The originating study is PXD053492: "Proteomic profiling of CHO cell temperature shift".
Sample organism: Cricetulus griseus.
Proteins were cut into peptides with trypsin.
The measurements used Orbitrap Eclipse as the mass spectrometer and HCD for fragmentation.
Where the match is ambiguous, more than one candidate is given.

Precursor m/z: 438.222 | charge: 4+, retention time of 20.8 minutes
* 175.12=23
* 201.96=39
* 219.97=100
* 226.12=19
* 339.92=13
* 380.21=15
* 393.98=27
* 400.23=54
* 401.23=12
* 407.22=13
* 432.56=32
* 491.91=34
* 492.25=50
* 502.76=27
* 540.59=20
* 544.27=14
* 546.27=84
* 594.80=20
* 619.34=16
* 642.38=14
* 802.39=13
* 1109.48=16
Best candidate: IYERPSTTC[Carbamidomethyl]NKPQR (firm)
Molecular formula: C73H120N24O24S | Calculated mass: 1748.8628 Da | Share of listed intensity explained: 51% | Bonds covered: 8 of 13 | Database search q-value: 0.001 | From protein: Katanin p80 WD40 repeat-containing subunit B1 (Katnb1, A0A8C2LKX1) | Location: 336-349 | Species: Cricetulus griseus
Peak identities:
175.12	y(1)
400.23	y(3)
642.38	y(5)
802.39	y(6)
502.76	y(8)++
546.27	y(9)++
594.80	y(10)++
491.91	y(12)+++
226.12	int. PQ
492.25	y(12)+++ isotope